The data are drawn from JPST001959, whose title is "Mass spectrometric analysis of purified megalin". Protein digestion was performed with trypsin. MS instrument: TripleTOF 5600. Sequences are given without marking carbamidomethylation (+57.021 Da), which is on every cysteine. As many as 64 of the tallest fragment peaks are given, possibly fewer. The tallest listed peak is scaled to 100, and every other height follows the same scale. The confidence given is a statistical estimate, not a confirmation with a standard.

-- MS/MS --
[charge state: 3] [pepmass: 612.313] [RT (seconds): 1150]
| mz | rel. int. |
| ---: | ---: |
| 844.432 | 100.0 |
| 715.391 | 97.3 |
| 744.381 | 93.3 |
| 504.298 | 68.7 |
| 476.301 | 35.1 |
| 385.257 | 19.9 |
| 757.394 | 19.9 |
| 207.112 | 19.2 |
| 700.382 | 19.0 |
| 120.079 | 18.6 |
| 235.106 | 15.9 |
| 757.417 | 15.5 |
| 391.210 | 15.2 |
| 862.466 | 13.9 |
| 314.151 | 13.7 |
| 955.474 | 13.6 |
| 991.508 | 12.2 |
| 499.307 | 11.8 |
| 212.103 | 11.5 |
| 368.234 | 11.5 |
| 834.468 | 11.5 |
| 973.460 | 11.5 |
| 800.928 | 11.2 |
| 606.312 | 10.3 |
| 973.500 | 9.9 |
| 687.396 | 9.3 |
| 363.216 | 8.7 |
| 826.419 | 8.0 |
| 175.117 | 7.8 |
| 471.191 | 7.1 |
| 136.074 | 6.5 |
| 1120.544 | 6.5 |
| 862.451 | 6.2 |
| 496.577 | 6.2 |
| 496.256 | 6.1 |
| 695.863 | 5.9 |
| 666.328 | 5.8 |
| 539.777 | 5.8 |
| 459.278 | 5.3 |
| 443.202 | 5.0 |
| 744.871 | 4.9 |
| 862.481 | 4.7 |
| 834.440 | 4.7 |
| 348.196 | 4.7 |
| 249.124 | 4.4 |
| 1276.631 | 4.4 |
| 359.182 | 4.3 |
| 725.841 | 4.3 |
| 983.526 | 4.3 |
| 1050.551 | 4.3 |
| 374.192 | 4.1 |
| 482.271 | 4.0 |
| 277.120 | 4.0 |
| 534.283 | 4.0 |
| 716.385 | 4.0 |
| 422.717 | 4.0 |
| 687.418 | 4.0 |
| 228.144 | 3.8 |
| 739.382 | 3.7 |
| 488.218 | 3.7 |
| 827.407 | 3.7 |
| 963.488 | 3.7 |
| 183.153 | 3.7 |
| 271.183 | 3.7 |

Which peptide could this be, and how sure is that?
RAYIPNFESGSNNPIR
Probability correct: 0.99

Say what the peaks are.
120.079 is imm. F, 136.074 is imm. Y, 175.117 is y1, 212.103 is int(PN), 228.144 is b2, 249.124 is int(FE-CO), 277.120 is int(FE), 348.196 is int(AYI), 363.216 is a3, 368.234 is y3-NH3, 385.257 is y3, 391.210 is b3, 422.717 is y8++, 476.301 is a4, 482.271 is y4-NH3, 488.218 is int(PNFE), 496.256 is b8++, 499.307 is y4, 504.298 is b4, 539.777 is b9++, 606.312 is prec-H2O+++, 666.328 is y12++, 687.396 is a6, 700.382 is y6, 715.391 is b6, 725.841 is b13++, 739.382 is y7-H2O, 757.394 is y7, 826.419 is y8-H2O, 827.407 is y8-NH3, 834.468 is a7, 844.432 is y8, 862.451 is b7, 955.474 is y9-H2O, 973.460 is y9, 973.500 is b8-H2O, 991.508 is b8, 1120.544 is y10

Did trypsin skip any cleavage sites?
Yes: after R1 (1 in all).

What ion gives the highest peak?
mz=844.432; ion=y8; description=the last 8 residues (SGSNNPIR), charge 1+